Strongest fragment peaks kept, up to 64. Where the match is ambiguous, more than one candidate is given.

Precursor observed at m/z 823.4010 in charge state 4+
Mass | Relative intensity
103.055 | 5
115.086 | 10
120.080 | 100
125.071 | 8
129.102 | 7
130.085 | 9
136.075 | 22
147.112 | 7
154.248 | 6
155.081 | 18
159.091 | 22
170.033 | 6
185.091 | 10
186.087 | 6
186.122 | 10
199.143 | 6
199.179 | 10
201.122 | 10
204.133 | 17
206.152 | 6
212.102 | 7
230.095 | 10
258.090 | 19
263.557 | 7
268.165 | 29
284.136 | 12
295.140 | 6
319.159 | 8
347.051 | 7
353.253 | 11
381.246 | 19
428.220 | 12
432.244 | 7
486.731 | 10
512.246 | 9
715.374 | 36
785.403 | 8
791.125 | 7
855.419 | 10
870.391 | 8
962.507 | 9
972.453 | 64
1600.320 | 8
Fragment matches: {"147.112": "y1", "204.133": "y2", "319.159": "y3", "432.244": "y4", "715.374": "y6", "972.453": "y8", "486.731": "y8^2", "155.081": "b2", "268.165": "b3", "381.246": "b4", "129.102": "y1-18", "130.085": "y1-17", "186.122": "y2-18", "353.253": "a4", "186.087": "int. AN", "201.122": "int. LS", "212.102": "int. PN", "230.095": "int. PC(+57.02)-28", "258.090": "int. PC(+57.02)", "284.136": "int. PW", "295.140": "int. FF", "512.246": "int. PWLD", "120.080": "imm. F", "159.091": "imm. W"}
Rank 1: PGLLSMANAGPNTNGSQFFITTVPC(+57.02)PWLDGK
ID confidence: 0.90
PTMs: carbamidomethylation on C25; Backbone bonds with an ion: 9 of 30; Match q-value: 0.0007; Source protein: Peptidyl-prolyl cis-trans isomerase (DASC09_021490, A0AAV5QJB2); Residues: 93-123; Measured neutral mass: 3289.575 Da; Order not shown by the fragments: P1-G2, S5-V23, P24-C25, P26-W27

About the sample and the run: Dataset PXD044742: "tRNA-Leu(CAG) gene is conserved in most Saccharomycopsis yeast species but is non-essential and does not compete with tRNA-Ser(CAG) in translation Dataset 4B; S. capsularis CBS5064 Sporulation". Taxonomy: Saccharomycopsis capsularis. Sample conditions: strain: CBS 5064; material: cells; treatment: sporulation conditions; medium: YM agar; time: 24 days at 25 °C. Protease for the digest: trypsin. Run on Q Exactive, fragmented with HCD.